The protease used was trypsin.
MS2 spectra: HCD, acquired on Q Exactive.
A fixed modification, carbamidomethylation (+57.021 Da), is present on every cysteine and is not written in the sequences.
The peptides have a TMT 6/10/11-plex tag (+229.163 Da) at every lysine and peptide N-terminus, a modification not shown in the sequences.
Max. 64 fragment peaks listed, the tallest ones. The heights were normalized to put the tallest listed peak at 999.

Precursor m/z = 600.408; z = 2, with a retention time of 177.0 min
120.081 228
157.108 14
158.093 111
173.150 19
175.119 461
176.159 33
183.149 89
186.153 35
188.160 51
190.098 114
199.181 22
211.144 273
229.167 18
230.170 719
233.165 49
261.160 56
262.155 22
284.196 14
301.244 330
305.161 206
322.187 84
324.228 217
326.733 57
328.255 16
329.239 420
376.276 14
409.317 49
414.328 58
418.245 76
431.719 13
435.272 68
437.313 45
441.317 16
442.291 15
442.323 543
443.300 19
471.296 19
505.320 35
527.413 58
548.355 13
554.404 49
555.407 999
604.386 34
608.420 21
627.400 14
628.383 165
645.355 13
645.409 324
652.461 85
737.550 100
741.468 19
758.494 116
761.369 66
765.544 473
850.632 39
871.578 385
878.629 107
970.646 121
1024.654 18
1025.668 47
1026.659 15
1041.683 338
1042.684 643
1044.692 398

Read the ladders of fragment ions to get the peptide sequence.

The precursor is at m/z 600.408, its charge is 2+, and its neutral mass is 1198.801 Da.

Reading the y ions from the C-terminus, with water plus a proton (19.018) as the start:
y1 175.119: +156.101 = R
y2 322.187: +147.068 = F
y3 435.272: +113.085 = L/I
y4 548.355: +113.083 = L/I
y5 645.409: +97.054 = P
y6 758.494: +113.085 = L/I
y7 871.578: +113.084 = L/I
The last y ion falls 328.23 short of MH+, which corresponds to V with the terminal +229.16

For the b series, read from the N-terminus and start from a proton (1.007):
b1 329.239: +328.232 = V with the terminal +229.16
b2 442.323: +113.084 = L/I
b3 555.407: +113.084 = L/I
b4 652.461: +97.054 = P
b5 765.544: +113.083 = L/I
b6 878.629: +113.085 = L/I
Gap from the last b ion to MH+ - H2O: 303.17 = a gap (could be F + R, in either order)

The peptide comes out as VLLPLIFR, calculated mass 1198.800 Da. Caveat: nothing in these steps tells L from I.

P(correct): 99%
Annotated peaks: 555.407 = b3; 230.170 = tag ion; 442.323 = b2; 765.544 = b5; 175.119 = y1; 329.239 = b1; 871.578 = y7; 301.244 = a1; 645.409 = y5; 211.144 = LP internal; 120.081 = immonium F; 324.228 = LLP internal; 305.161 = y2-NH3; 628.383 = y5-NH3; 758.494 = y6; 158.093 = y1-NH3; 878.629 = b6; 737.550 = a5; 183.149 = LP-CO internal; 652.461 = b4; 322.187 = y2; 418.245 = y3-NH3; 435.272 = y3; 414.328 = a2; 527.413 = a3; 261.160 = IF internal; 233.165 = IF-CO internal; 437.313 = LLPL internal; 850.632 = a6; 471.296 = PLIF internal; 741.468 = y6-NH3; 157.108 = y1-H2O; 548.355 = y4